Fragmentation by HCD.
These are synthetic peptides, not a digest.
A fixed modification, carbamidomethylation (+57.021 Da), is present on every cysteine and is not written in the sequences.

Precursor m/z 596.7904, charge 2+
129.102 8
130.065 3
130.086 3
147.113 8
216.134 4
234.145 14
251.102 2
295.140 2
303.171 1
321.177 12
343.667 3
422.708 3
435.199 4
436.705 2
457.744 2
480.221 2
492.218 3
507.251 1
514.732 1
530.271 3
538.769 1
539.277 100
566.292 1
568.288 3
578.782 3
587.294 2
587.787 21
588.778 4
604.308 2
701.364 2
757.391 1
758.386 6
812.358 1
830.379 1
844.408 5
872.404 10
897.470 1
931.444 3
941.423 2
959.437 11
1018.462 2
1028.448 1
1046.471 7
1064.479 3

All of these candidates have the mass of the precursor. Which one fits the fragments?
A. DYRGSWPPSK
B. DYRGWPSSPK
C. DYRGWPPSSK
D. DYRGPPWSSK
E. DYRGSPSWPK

Chosen: D (DYRGPPWSSK). b and y ions that find a matching peak: 11 for A, 8 for B, 14 for C, 18 for D and 8 for E.

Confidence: confident
Labelled peaks: 129.10 (y1-H2O), 130.09 (y1-NH3), 147.11 (y1), 216.13 (y2-H2O), 234.15 (y2), 251.10 (a2), 295.14 (b5^2), 321.18 (y3), 343.67 (b6^2), 435.20 (b3), 436.71 (b7^2), 457.74 (y8^2), 480.22 (b8^2), 492.22 (b4), 507.25 (y4), 514.73 (b9-H2O^2), 530.27 (y9-H2O^2), 539.28 (y9^2), 587.79 (precursor-H2O^2), 604.31 (y5), 701.36 (y6), 758.39 (y7), 844.41 (a7), 872.40 (b7), 931.44 (a8), 941.42 (b8-H2O), 959.44 (b8), 1046.47 (b9)